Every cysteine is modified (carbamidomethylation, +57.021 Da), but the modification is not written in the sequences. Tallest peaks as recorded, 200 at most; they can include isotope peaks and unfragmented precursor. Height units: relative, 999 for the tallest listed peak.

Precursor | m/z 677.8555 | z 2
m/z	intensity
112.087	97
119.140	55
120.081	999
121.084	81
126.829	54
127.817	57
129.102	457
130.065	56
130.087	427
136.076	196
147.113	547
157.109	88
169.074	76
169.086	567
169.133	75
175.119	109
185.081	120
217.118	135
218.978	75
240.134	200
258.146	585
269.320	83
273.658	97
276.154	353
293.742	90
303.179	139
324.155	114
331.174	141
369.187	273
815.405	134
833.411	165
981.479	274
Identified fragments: 112.09 imm(R-NH3) | 120.08 imm(F) | 121.08 imm(F) isotope | 129.10 y1-H2O | 130.09 y1-NH3 | 136.08 imm(Y) | 147.11 y1 | 258.15 y2-H2O | 276.15 y2 | 369.19 b3 | 815.41 b7-H2O | 833.41 b7
Best candidate: RPDYISTFVEK
Chance of being right: 90%
PTMs: none | Formula: C62H95N15O19 | Theoretical neutral mass: 1353.6929 Da | Backbone bonds with an ion: 4 of 10 | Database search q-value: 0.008 | Order taken from the database: R1-D3, Y4-T7, F8-V9

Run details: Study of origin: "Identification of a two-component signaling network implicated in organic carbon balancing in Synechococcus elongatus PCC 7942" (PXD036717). The sample was prepared from Synechococcus elongatus PCC 7942 = FACHB-805. Sample details: strain: PCC 7942; material: cells; genotype: sucrose export strain (CscB-SPS); extract: streptavidin-enriched biotinylated proteins; comparison: ManS-APEX2 bait versus parent strain without fusion. Enzymatic digestion was performed using trypsin. MS/MS acquired on Q Exactive. Where isotope peaks gave a fragment's charge, it was converted to its singly charged m/z.